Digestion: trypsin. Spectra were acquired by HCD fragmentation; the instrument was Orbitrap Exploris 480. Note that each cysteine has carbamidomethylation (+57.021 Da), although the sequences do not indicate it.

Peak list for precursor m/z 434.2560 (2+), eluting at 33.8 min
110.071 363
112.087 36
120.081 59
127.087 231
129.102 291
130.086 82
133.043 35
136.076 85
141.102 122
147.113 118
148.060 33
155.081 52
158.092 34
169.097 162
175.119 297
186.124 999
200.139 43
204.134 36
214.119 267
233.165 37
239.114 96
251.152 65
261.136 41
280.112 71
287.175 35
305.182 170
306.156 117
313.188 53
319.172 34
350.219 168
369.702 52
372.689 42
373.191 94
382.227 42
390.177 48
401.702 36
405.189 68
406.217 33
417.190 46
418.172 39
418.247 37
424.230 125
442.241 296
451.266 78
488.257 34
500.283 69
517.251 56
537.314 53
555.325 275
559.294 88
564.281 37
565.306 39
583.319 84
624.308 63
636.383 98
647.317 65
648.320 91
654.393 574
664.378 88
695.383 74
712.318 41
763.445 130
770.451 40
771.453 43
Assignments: 147.11 [y(1)] | 204.13 [y(2)] | 305.18 [y(3)] | 442.24 [y(4)] | 555.33 [y(5)] | 654.39 [y(6)] | 214.12 [b(2)] | 313.19 [b(3)] | 664.38 [b(6)] | 129.10 [y(1)-H2O] | 130.09 [y(1)-NH3] | 287.18 [y(3)-H2O] | 424.23 [y(4)-H2O] | 537.31 [y(5)-H2O] | 636.38 [y(6)-H2O] | 186.12 [a(2)] | 239.11 [internal HT] | 251.15 [internal IH] | 350.22 [internal VIH] | 451.27 [internal VIHT] | 110.07 [immonium H]
Peptide call: NVVIHTGK
Estimated confidence: 99%
Mods: none | Molecular formula: C38H66N12O11 | Calculated monoisotopic mass: 866.4974 Da | Precursor mass error: +0.1 ppm | Backbone bonds with an ion: 6 of 7